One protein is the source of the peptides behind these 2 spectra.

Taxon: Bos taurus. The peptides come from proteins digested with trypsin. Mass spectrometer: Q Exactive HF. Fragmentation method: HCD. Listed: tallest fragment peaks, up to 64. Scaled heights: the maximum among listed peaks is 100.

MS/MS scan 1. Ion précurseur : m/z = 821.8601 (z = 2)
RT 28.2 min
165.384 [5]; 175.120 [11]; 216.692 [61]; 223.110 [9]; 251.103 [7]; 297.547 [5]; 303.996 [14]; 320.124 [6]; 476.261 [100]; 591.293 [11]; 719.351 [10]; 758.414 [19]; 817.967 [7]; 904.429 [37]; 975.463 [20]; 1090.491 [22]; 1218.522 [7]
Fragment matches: 175.12 y1, 223.11 a2, 251.10 b2, 320.12 b3-H2O, 476.26 y4, 591.29 y5, 719.35 y6, 904.43 y8, 975.46 y9, 1090.49 y10
Best match: YSSSQDAGQQDPGFR
Match confidence: confident

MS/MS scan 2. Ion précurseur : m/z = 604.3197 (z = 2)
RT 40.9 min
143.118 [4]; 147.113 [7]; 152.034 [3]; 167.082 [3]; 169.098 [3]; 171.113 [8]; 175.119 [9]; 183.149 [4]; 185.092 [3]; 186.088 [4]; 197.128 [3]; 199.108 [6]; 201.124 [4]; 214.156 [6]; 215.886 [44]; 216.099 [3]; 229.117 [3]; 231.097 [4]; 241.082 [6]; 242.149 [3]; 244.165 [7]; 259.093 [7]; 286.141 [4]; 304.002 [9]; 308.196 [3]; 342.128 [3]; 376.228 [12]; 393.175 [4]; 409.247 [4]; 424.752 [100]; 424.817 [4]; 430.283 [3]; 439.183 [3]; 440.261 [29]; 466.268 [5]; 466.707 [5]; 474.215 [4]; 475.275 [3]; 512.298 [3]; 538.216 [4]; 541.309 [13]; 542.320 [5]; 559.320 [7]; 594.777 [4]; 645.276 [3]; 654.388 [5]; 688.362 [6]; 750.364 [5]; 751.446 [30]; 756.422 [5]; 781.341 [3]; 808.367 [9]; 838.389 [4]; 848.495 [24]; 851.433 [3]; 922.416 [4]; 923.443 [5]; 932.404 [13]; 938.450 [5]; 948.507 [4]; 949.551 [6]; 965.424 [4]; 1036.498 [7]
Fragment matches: 169.10 PA internal, 171.11 TP-CO internal, 175.12 y1, 199.11 TP internal, 231.10 a2, 241.08 b2-H2O, 259.09 b2, 308.20 PPL internal, 342.13 b3-H2O, 376.23 y7(2+), 409.25 TPPL internal, 424.75 y8(2+), 439.18 b4-H2O, 440.26 y4, 466.27 y9-H2O(2+), 475.28 y9(2+), 541.31 y5, 654.39 y6, 750.36 b7-H2O, 751.45 y7, 848.50 y8, 949.55 y9
Best match: EETPPLTPPAR
Match confidence: confident

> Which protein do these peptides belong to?
Tankyrase 1 binding protein 1 (TNKS1BP1, A0A3Q1N4H7).